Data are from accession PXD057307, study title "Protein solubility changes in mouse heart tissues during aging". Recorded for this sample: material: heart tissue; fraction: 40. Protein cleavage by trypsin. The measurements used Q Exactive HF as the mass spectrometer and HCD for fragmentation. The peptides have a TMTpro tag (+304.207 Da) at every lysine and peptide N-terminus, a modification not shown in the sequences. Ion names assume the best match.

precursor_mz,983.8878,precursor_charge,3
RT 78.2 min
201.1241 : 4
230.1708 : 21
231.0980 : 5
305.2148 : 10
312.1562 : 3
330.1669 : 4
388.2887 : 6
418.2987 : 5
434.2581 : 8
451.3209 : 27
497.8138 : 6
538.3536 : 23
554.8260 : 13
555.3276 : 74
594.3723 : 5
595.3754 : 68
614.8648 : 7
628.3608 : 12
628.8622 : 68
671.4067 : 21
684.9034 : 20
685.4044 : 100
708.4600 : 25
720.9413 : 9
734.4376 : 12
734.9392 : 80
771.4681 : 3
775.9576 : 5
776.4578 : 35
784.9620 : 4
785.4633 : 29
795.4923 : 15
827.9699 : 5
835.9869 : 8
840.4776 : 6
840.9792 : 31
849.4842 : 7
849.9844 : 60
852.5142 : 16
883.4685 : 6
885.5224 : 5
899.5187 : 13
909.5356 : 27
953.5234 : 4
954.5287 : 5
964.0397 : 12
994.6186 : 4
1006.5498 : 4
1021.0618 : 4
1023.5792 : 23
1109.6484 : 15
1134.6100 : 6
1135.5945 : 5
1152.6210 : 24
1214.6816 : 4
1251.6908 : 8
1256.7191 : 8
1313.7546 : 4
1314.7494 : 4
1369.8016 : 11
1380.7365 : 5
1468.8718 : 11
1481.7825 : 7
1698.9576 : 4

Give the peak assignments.
- int(VT), 201.1241
- int(TE), 231.0980
- intact tag, 305.2148
- int(VTE-H2O), 312.1562
- int(VTE), 330.1669
- b1, 434.2581
- y1, 451.3209
- b4++, 497.8138
- y2, 538.3536
- b5++, 555.3276
- y3, 595.3754
- b6++, 628.8622
- b7++, 685.4044
- y4, 708.4600
- b8++, 734.9392
- b9-H2O++, 776.4578
- b9++, 785.4633
- y5, 795.4923
- b10-H2O++, 840.9792
- b10++, 849.9844
- y6, 852.5142
- b11++, 899.5187
- y7, 909.5356
- b12++, 964.0397
- b4, 994.6186
- y8-NH3, 1006.5498
- b13++, 1021.0618
- y8, 1023.5792
- b5, 1109.6484
- y9-H2O, 1134.6100
- y9-NH3, 1135.5945
- y9, 1152.6210
- y10, 1251.6908
- b6, 1256.7191
- b7, 1369.8016
- y11, 1380.7365
- b8, 1468.8718
- y12, 1481.7825
- b10, 1698.9576

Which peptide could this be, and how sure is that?
EKGADFLVTEVENGGSLGSK
Confidence: very high, 99%
Alternatives: none close

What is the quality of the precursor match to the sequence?
Calculation gives m/z 983.8832, hence an error of +4.7 ppm.

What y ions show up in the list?
y1, y2, y3, y4, y5, y6, y7, y8, y9, y10, y11 and y12.

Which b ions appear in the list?
b1, b4, b5, b6, b7, b8, b9, b10, b11, b12 and b13.

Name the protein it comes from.
Pyruvate kinase PKM (Pkm, P52480), residues 187 to 206.